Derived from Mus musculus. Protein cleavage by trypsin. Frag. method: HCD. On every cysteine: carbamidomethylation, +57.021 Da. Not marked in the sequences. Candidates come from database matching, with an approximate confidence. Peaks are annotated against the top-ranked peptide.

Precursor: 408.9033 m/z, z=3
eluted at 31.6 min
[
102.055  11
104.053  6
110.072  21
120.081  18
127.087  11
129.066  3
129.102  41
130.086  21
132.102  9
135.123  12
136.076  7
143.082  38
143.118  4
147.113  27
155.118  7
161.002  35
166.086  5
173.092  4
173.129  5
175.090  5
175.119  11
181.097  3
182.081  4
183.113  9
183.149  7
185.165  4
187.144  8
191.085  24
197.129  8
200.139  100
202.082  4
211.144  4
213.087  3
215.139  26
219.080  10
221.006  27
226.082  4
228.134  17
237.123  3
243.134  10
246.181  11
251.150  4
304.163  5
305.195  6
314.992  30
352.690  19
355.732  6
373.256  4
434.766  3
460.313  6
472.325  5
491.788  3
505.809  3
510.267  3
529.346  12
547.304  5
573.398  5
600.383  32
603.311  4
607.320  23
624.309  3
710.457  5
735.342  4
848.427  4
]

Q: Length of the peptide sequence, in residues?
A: Its length is 11 residues.

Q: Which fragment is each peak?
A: 129.10 is y1-H2O | 147.11 is y1 | 215.14 is a2 | 110.07 is H immonium | 130.09 is y1-NH3 | 246.18 is y2 | 102.06 is E immonium | 243.13 is b2 | 355.73 is y6++ | 460.31 is y4 | 573.40 is y5 | 547.30 is y10-H2O++ | 710.46 is y6 | 848.43 is b8-H2O | 491.79 is y9++ | 434.77 is y8++

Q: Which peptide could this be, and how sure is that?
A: LENSAHLTIVK (99%)

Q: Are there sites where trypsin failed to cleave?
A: No missed cleavages.